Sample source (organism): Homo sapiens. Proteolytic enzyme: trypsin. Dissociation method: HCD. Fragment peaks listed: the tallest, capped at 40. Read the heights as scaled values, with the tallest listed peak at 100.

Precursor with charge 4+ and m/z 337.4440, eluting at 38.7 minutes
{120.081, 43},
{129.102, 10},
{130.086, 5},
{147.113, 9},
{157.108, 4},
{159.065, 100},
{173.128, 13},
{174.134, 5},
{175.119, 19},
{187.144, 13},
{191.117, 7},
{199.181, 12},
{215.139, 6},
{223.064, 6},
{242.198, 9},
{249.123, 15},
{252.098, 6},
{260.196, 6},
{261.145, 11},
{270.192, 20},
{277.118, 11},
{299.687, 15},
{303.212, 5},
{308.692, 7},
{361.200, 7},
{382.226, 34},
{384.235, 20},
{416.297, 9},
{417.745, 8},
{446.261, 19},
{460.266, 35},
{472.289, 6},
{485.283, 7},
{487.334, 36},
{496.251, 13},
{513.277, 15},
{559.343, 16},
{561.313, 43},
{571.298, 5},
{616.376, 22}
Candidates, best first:
  [Acetyl]-KVNEAFEALKR	90%
Modifications: acetylation on the N-terminus
Chemical formula: C60H99N17O18
Theoretical neutral mass: 1345.7354 Da
Backbone bonds with an ion: 7 of 10
Source protein: Myogenin (MYOG, P15173)
Residues: 96-106
Taxon: Homo sapiens
Observed mass: 1345.747 Da
Order not fixed by the main ion series: K1-E4
Fragment assignments:
{120.081, 43} <imm F>,
{129.102, 10} <?>,
{130.086, 5} <?>,
{147.113, 9} <?>,
{157.108, 4} <y1-H2O>,
{159.065, 100} <?>,
{173.128, 13} <?>,
{174.134, 5} <?>,
{175.119, 19} <y1>,
{187.144, 13} <?>,
{191.117, 7} <?>,
{199.181, 12} <?>,
{215.139, 6} <?>,
{223.064, 6} <?>,
{242.198, 9} <?>,
{249.123, 15} <?>,
{252.098, 6} <?>,
{260.196, 6} <?>,
{261.145, 11} <?>,
{270.192, 20} <?>,
{277.118, 11} <?>,
{299.687, 15} <y5-H2O++>,
{303.212, 5} <y2>,
{308.692, 7} <y5++>,
{361.200, 7} <?>,
{382.226, 34} <y6++>,
{384.235, 20} <?>,
{416.297, 9} <y3>,
{417.745, 8} <y7++>,
{446.261, 19} <?>,
{460.266, 35} <?>,
{472.289, 6} <?>,
{485.283, 7} <?>,
{487.334, 36} <y4>,
{496.251, 13} <?>,
{513.277, 15} <?>,
{559.343, 16} <?>,
{561.313, 43} <?>,
{571.298, 5} <?>,
{616.376, 22} <y5>